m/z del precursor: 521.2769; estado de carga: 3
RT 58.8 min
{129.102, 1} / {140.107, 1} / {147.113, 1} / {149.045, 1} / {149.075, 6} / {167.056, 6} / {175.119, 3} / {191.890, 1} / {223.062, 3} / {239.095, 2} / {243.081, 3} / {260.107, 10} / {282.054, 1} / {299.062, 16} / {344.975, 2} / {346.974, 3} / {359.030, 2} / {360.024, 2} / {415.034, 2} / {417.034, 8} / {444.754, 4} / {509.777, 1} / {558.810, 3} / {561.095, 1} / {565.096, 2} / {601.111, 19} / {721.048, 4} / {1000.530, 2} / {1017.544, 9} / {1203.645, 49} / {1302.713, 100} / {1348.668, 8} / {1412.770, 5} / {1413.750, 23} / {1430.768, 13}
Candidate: MQVSVETTQGLGRR
Reliability: confident
Other candidates: n/a
PTMs: none
Formula: C63H112N22O22S
Calculated mass: 1560.8042 Da
Intensity explained: 70%
Backbone bonds with an ion: 7 of 13
Order not fixed by the main ion series: T7-R13
What each peak is: y1 (175.119) | b2-17 (243.081) | b2 (260.107) | y8^2+ (444.754) | y10^2+ (558.810) | y9 (1017.544) | y11 (1203.645) | y12 (1302.713) | y13-18 (1412.770) | y13-17 (1413.750) | y13 (1430.768)

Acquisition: Sample from Salmonella enterica subsp. enterica serovar Typhimurium str. 14028S. The study examines how Salmonella Typhimurium adapts its proteome to growth outside the host, combining nutrient-rich (LB) or minimal (PCN) medium with growth temperatures from 8 °C to 37 °C. Whole-cell lysates of wild-type cultures at late-log phase were analysed by label-free quantification, with three biological replicates per condition. Each lower temperature was compared with 37 °C in the same medium. Recorded for this sample: strain: 14028s (NCTC 12023); genotype: wild type; material: whole cell lysate; treatment: growth temperature 20 °C; medium: LB medium. Cleavage enzyme: trypsin. Run on Q Exactive.